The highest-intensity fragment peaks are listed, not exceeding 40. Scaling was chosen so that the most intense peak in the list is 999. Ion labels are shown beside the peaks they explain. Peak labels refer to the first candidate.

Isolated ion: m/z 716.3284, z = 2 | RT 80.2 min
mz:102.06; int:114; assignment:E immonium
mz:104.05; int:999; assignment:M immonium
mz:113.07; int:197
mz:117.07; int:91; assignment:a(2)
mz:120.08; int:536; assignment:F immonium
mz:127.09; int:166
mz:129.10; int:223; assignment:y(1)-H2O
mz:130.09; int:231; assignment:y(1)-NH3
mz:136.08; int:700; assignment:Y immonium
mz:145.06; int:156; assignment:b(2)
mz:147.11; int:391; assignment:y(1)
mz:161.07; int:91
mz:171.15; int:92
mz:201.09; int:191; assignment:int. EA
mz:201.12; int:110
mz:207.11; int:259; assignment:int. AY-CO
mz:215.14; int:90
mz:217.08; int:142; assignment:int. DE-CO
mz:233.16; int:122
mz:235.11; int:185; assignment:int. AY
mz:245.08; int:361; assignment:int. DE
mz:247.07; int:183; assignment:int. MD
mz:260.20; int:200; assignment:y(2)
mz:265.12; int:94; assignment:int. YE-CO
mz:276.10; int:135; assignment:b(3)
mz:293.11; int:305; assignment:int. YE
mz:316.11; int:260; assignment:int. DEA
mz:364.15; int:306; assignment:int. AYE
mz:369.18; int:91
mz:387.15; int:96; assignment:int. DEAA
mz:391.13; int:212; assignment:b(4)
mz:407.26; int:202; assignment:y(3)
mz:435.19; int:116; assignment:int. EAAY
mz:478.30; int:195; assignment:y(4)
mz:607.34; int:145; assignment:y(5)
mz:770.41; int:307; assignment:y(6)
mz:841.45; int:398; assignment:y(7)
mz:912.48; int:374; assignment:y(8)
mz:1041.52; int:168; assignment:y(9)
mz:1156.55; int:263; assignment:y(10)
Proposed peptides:
  SGMDEAAYEAFIK | 99%
Modifications: none
Theoretical neutral mass: 1430.6388 Da
Bond coverage: 11 of 12
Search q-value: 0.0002
Order taken from the database: S1-G2

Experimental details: Species of origin: Brugia malayi. The sample: material: microfilariae; time: microfilariae; treatment: PNGase F deglycosylation in 18O water; extract: total tryptic peptides (no enrichment). Enzymatic digestion was performed using trypsin. Spectra were recorded on Q Exactive using HCD fragmentation.